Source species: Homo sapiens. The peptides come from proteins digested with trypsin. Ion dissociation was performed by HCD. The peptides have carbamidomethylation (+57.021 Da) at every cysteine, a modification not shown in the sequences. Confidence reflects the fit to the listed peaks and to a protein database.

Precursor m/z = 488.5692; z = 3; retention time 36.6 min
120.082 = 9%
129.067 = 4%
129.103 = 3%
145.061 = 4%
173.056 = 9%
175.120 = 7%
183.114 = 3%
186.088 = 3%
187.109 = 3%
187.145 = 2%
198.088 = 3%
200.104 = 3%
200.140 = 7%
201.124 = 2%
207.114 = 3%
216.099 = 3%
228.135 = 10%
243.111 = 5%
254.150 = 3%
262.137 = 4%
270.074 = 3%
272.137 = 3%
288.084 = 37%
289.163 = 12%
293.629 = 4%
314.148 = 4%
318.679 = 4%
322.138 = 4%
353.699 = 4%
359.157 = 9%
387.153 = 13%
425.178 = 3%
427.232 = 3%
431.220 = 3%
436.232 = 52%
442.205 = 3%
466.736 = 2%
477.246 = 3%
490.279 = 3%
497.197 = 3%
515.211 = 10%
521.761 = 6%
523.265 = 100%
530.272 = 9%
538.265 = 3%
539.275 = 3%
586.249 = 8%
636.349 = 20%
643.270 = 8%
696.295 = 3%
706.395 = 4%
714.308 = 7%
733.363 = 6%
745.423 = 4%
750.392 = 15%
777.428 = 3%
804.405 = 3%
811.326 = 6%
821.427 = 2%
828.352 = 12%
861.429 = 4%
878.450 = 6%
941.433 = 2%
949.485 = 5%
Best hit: DGDVQAGANLSFNR (confident)
Modifications: none; Elemental formula: C60H94N20O23; Monoisotopic mass: 1462.6801 Da; Error: +3.9 ppm; Matched intensity: 87%; Taxon: Homo sapiens; Observed mass: 1462.686 Da
Fragment ions:
y4 523.265
y3 436.232
b3 288.084
y5 636.349
y6 750.392
b4 387.153
b9 828.352
y2 289.163
b5 515.211
internal-VQ 228.135
y10-H2O++ 530.272
imm(F) 120.082
a4 359.157
b2 173.056
b7 643.270
b6 586.249
internal-VQ-CO 200.140
b8 714.308
y1 175.120
y6-NH3 733.363
b9-NH3 811.326
y8 878.450
internal-GAN 243.111
y9 949.485
y8-NH3 861.429
a2 145.061
internal-AGAN 314.148
y5++ 318.679
internal-AG 129.067
y4++ 262.137
internal-QA 200.104
internal-AN 186.088
y7-NH3 804.405
y10++ 539.275
b3-H2O 270.074
internal-LS-H2O 183.114
b8-H2O 696.295
y2-NH3 272.137
b5-H2O 497.197
y8-NH3++ 431.220
y9-NH3++ 466.736
b10 941.433
y7 821.427
internal-LS 201.124